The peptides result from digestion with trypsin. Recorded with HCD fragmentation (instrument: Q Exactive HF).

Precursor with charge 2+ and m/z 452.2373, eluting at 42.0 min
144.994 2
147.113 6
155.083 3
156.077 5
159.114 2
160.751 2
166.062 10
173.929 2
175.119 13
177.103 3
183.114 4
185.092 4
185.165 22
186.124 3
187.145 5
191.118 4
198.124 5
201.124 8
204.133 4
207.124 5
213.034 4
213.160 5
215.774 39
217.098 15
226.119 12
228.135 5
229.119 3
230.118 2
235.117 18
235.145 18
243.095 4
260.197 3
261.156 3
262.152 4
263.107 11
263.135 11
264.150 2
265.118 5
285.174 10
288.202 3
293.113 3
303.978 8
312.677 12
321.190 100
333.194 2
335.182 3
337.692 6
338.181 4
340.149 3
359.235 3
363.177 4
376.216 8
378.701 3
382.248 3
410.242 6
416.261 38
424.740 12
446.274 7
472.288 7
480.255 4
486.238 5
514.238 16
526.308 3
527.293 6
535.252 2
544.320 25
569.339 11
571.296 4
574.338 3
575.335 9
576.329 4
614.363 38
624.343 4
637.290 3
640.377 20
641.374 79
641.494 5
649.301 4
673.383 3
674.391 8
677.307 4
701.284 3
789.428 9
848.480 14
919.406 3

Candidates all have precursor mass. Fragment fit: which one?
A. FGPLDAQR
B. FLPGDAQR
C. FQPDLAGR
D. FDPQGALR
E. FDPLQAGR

The answer is D.

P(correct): 0.99
Fragment matches: 175.119 = y_1, 288.202 = y_2, 359.235 = y_3, 416.261 = y_4, 544.320 = y_5, 641.374 = y_6, 321.190 = y_6^2+, 378.701 = y_7^2+, 263.107 = b_2, 527.293 = y_5-NH3, 264.150 = y_5-NH3^2+, 624.343 = y_6-NH3, 312.677 = y_6-NH3^2+